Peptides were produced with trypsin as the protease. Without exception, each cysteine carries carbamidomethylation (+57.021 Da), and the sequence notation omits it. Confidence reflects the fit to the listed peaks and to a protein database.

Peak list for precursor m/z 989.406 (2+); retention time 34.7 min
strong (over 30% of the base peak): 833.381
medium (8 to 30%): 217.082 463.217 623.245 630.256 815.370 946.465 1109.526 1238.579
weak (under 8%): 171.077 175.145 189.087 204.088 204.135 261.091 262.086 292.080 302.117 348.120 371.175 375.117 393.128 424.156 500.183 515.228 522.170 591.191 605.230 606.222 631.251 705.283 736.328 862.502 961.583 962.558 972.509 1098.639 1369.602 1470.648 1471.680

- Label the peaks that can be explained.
  189.087 = a2, 204.135 = y2, 217.082 = b2, 261.091 = int(EM), 262.086 = int(CT), 292.080 = int(MC), 348.120 = b3, 371.175 = int(PLC), 375.117 = int(MCT-H2O), 393.128 = int(MCT), 424.156 = int(MEY), 463.217 = y5, 515.228 = int(PLCGS), 522.170 = int(EMCT), 591.191 = b5-H2O, 605.230 = y6-H2O, 606.222 = y6-NH3, 623.245 = y6, 630.256 = int(PLCGSD), 736.328 = y7, 815.370 = y8-H2O, 833.381 = y8, 946.465 = y9, 1109.526 = y10, 1238.579 = y11, 1369.602 = y12, 1470.648 = y13

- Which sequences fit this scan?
  SEMCTMEYIPLCGSDGK
Posterior probability: 0.99

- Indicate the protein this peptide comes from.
  Double-headed protease inhibitor, submandibular gland (LOC101672856, A0A8U0SRW8, Mustela putorius), residues 115 to 131; it is shared, with other genes numbering 2.

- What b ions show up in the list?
  b2 and b3.

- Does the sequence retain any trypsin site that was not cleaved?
  Zero missed sites.